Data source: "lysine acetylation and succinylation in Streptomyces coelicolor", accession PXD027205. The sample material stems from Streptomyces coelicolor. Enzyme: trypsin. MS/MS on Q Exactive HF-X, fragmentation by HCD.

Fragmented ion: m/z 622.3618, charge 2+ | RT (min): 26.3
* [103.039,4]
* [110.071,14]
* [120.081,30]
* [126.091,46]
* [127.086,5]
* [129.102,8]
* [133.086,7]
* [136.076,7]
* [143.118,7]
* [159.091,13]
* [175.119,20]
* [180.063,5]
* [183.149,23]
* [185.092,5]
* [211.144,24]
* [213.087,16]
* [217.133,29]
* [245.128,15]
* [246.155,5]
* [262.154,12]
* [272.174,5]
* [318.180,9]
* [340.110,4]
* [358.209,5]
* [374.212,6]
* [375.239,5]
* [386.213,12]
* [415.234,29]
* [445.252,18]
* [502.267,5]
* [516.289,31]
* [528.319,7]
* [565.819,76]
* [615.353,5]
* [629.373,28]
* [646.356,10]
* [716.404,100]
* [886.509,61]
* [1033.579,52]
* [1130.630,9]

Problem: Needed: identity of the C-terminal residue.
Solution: R, arginine.

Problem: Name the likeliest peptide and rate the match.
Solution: LPFK[Acetyl]SLAAQAR (prob. 99%)

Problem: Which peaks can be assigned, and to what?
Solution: imm(F) (120.081); imm(K(ac)-NH3) (126.091); imm(K(ac)) (143.118); y1 (175.119); a2 (183.149); b2 (211.144); internal-PF-CO (217.133); internal-PF (245.128); y2 (246.155); internal-FK[Acetyl] (318.180); b3 (358.209); y3 (374.212); internal-PFK[Acetyl] (415.234); y4 (445.252); internal-PFK[Acetyl]S (502.267); y5 (516.289); b4 (528.319); y10²⁺ (565.819); b5 (615.353); y6 (629.373); y7 (716.404); y8 (886.509); y9 (1033.579); y10 (1130.630)